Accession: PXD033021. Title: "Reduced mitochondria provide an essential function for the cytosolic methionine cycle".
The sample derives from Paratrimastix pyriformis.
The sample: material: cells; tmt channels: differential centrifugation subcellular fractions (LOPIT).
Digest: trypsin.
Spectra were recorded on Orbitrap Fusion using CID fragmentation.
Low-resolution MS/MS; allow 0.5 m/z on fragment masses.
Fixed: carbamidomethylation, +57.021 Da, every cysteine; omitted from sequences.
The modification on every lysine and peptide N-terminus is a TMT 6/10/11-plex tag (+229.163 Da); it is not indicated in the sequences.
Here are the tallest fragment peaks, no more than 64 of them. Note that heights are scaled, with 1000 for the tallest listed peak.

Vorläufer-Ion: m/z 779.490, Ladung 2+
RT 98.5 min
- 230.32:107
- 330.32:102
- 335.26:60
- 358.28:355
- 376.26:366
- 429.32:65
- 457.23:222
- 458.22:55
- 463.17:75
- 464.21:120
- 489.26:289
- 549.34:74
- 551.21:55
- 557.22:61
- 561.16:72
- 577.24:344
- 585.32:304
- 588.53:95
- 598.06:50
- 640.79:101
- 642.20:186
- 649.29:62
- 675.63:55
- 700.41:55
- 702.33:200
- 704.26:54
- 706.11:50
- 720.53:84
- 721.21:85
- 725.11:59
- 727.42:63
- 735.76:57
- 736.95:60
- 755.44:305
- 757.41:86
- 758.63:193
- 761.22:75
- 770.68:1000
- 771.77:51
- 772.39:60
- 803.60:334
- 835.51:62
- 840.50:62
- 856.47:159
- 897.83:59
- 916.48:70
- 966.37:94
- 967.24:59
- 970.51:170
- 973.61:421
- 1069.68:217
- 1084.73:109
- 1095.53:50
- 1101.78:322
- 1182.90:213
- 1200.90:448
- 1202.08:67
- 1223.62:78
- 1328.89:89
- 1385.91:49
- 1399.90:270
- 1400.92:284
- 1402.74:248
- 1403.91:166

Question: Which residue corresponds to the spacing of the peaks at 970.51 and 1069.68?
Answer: For a gap of 99.17, the match is valine (V), with residue mass 99.07.

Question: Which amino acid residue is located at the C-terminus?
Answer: Lysine (K).

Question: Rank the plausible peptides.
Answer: QVQGLTNVLK
Posterior probability: 99%

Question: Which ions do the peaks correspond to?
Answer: 330.32 (a1+), 358.28 (b1+), 376.26 (y1+), 429.32 (a2+), 457.23 (b2+), 458.22 (b2+ isotope), 489.26 (y2+), 557.22 (a3+), 585.32 (b3+), 588.53 (y3+), 642.20 (b4+), 702.33 (y4+), 727.42 (a5+), 755.44 (b5+), 770.68 (p-H2O++), 803.60 (y5+), 856.47 (b6+), 916.48 (y6+), 970.51 (b7+), 973.61 (y7+), 1069.68 (b8+), 1084.73 (y8-NH3+), 1101.78 (y8+), 1182.90 (b9+ or y9-H2O+), 1200.90 (y9+), 1202.08 (y9+ isotope)

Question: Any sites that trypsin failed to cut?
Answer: Missed cleavages: none.

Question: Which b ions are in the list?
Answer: b1, b2, b3, b4, b5, b6, b7 and b8.